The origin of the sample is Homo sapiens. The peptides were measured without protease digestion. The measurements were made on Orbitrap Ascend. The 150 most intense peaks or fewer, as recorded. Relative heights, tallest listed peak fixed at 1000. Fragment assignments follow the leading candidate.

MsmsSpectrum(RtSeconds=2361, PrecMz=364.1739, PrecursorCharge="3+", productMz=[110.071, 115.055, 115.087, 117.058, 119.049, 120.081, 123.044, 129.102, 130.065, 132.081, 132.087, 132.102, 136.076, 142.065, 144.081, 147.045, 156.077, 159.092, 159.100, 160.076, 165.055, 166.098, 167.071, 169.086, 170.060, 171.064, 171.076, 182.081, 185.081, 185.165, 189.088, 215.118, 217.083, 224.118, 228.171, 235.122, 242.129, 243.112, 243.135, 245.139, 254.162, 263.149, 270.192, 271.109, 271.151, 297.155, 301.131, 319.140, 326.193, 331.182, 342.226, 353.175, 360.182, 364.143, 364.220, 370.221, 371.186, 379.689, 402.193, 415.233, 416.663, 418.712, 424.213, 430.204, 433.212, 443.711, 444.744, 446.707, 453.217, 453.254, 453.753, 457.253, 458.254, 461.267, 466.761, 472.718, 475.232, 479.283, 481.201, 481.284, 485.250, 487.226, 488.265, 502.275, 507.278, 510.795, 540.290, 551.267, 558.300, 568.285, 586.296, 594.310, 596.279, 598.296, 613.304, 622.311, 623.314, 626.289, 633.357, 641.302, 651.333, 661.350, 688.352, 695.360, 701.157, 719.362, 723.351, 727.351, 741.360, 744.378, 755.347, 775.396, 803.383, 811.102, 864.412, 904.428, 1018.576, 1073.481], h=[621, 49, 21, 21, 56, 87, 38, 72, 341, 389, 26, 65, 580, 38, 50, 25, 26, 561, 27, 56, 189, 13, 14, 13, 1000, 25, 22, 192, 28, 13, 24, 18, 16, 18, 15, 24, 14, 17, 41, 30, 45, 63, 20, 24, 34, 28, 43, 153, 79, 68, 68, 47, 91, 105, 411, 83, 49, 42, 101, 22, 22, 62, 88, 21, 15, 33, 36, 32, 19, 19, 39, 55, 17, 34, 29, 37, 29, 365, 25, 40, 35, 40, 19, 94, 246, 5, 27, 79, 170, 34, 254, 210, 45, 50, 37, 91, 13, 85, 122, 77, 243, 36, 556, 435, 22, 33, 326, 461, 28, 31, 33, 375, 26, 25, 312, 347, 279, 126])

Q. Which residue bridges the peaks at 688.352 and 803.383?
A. The gap is 115.031, which matches aspartate (D), residue mass 115.027.

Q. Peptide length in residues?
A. A total of 9 residues.

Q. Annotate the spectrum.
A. 182.081 [y1] | 319.140 [y2] | 160.076 [y2++] | 475.232 [y4] | 688.352 [y6] | 803.383 [y7] | 402.193 [y7++] | 904.428 [y8] | 301.131 [y2-H2O] | 443.711 [y8-H2O++] | 755.347 [b7-NH3] | 446.707 [b8-NH3++] | 271.151 [int GRG] | 370.221 [int GRGV] | 430.204 [int TDGR] | 110.071 [imm. H] | 136.076 [imm. Y] | 159.092 [imm. W]

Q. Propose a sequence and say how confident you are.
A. WTDGRGVHY - high

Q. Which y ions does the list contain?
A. y1, y2, y4, y6, y7 and y8.

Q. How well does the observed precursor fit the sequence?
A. Theory gives m/z 364.1737; the error is then +0.6 ppm.